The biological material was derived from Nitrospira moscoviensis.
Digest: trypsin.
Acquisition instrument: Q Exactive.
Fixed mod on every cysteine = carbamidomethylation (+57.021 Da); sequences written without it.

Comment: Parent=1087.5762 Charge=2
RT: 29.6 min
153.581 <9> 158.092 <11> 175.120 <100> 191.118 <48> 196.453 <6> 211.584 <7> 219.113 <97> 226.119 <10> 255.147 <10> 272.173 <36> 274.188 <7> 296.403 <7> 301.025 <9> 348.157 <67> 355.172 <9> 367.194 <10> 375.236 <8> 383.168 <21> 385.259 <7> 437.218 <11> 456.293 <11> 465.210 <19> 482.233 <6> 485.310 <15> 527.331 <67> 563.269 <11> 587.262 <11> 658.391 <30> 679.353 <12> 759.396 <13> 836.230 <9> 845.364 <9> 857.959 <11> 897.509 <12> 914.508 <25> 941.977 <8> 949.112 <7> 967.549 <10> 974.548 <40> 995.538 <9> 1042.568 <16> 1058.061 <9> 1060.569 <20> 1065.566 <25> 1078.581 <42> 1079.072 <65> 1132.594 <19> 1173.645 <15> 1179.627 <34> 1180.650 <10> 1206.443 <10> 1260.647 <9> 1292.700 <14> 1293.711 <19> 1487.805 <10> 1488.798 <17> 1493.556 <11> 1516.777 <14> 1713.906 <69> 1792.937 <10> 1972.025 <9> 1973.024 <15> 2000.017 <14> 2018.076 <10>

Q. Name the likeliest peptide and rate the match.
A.
  [Gln->pyro-Glu]-QDRVLTWLHQGAQPSVTVR - 0.99

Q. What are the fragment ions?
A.
m/z 158.092: y(1)-NH3
m/z 175.120: y(1)
m/z 226.119: int(QP)
m/z 274.188: y(2)
m/z 355.172: a(3)
m/z 375.236: y(3)
m/z 383.168: b(3)
m/z 456.293: y(4)-H2O
m/z 465.210: b(4)-NH3
m/z 482.233: b(4)
m/z 658.391: y(6)
m/z 914.508: y(9)
m/z 941.977: b(17)-H2O^2+
m/z 974.548: y(17)^2+
m/z 995.538: b(8)
m/z 1042.568: y(10)
m/z 1078.581: precursor-H2O^2+
m/z 1079.072: precursor-NH3^2+
m/z 1132.594: b(9)
m/z 1179.627: y(11)
m/z 1260.647: b(10)
m/z 1292.700: y(12)
m/z 1293.711: y(12) iso1
m/z 1516.777: b(13)
m/z 2000.017: b(18)

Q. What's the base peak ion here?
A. m/z 175.120 represents y(1), namely the last residue (R), charge 1+.

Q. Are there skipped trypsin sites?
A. The peptide has 1, after R3.

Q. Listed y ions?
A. y1, y2, y3, y6, y9, y10, y11, y12 and y17.